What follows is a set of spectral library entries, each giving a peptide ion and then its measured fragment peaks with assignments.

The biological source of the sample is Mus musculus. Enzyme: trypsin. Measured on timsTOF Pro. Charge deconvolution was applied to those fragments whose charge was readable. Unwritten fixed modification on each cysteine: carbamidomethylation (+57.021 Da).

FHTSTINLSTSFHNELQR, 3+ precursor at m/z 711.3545
276.118 5 internal-STS
278.110 16
285.133 29 b2
300.113 5
301.074 9
302.166 4
323.145 5
331.200 10
368.226 7
372.150 6
375.158 8
386.184 17 b3
398.194 6
399.205 7
411.162 12
418.268 9
438.246 8
446.244 11
472.134 8
476.302 10
485.733 9
495.238 10
504.196 13
506.189 10
515.748 11 y8++
527.271 10
555.150 8
556.250 27 b5-H2O
557.776 9 y9-NH3++
574.258 19 b5
584.337 9
617.828 11
618.856 9
624.821 8
643.323 9
645.329 9
648.329 16
659.344 27 y5
660.340 43
663.819 12
687.344 10 b6
694.006 15
694.270 12
701.777 10
719.834 11
723.360 11 y12++
730.010 10
777.390 10
780.408 9
782.350 9
796.404 74 y6
801.382 20 b7
807.392 17
821.411 12 y14-H2O++
830.428 17 y14++
831.314 9
831.408 14
863.394 7
865.443 9 y15-NH3++
874.941 8
879.433 7
879.945 12
915.440 9 b16++
925.956 12
934.449 8
935.459 20
938.485 6
943.486 25 y7
949.425 7
977.000 9
999.736 5
1002.477 10
1010.503 6
1030.503 35 y8
1031.432 16
1037.516 7
1050.432 5
1065.454 9
1103.550 7
1109.538 7
1119.056 8
1131.542 4 y9
1132.573 15
1171.556 5 b11-H2O
1173.561 12
1174.593 7
1182.463 9
1189.600 8 b11
1218.585 66 y10
1278.609 13
1290.666 7
1304.645 3
1333.666 4
1420.684 44
1445.704 8 y12
1446.734 6
1746.854 13 y15
1847.922 100 y16
2114.041 92
2132.062 39
Estimated confidence: almost certain, 99%

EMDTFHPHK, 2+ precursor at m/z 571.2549
217.078 5
233.094 2 a2
243.097 2
244.593 1
247.070 5
253.124 4
261.090 5 b2
266.153 5
276.170 4
280.128 3
284.170 12 y2
294.150 3
332.103 4
337.139 3
354.163 2
355.162 3
358.103 13 b3-H2O
363.207 10
377.172 3
381.221 63 y3
394.675 4
413.139 4
414.174 7
423.191 4
441.137 30
441.203 10
459.149 15 b4-H2O
478.163 5
485.220 5
500.268 13 y4-H2O
501.251 7 y4-NH3
506.732 25 y8++
518.280 17 y4
532.255 5
535.229 5
539.148 5
546.259 5
554.725 4
562.331 4
588.213 6
606.222 12 b5-H2O
624.232 4 b5
629.329 3
639.241 4
655.285 5
658.283 3
665.347 25 y5
673.366 3
698.243 6
699.281 5
715.281 19
726.262 6
733.294 7 a6
735.315 11
743.278 28 b6-H2O
752.334 6
761.282 3 b6
762.260 7
766.397 46 y6
784.273 3
821.365 2
858.344 2 b7
863.410 17 y7-H2O
881.422 100 y7
884.379 2
884.450 2
885.359 5
886.409 2
894.436 3
900.469 4
917.491 2
958.481 2
967.398 2 a8
968.402 6
977.414 3
983.483 4
995.400 7 b8
1012.521 5
1013.451 6
1015.500 4
1022.435 3
1028.387 2
1038.357 2
1105.486 19
1123.494 80
1141.501 73 precursor
Estimated confidence: almost certain, 99%